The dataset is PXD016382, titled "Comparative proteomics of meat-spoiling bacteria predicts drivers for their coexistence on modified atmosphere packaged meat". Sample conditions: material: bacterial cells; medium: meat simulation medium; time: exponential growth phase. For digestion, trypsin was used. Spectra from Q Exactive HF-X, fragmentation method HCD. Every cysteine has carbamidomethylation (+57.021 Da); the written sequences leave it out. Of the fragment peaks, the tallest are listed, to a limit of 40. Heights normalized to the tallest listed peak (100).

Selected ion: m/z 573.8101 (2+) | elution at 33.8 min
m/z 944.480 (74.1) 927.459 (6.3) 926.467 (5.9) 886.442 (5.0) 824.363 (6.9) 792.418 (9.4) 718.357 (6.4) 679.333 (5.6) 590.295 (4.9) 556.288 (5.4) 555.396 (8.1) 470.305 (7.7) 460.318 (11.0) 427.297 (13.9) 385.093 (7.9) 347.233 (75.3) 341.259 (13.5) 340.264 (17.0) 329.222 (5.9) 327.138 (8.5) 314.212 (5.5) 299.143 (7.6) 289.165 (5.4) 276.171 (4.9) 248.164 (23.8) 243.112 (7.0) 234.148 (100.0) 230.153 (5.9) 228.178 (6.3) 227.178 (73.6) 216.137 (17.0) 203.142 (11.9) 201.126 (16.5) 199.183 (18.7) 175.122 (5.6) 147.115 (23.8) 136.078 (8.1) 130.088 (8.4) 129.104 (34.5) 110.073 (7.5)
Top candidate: KVIETNGSDLA
Match probability: 90%
Modified residues: none
Precursor mass error: +11.2 ppm
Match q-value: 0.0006
Precursor neutral mass: 1145.606 Da
Marked peaks:
b9 944.480
b3 341.259
y2 203.142
b4 470.305
b9-NH3 927.459
b9-H2O 926.467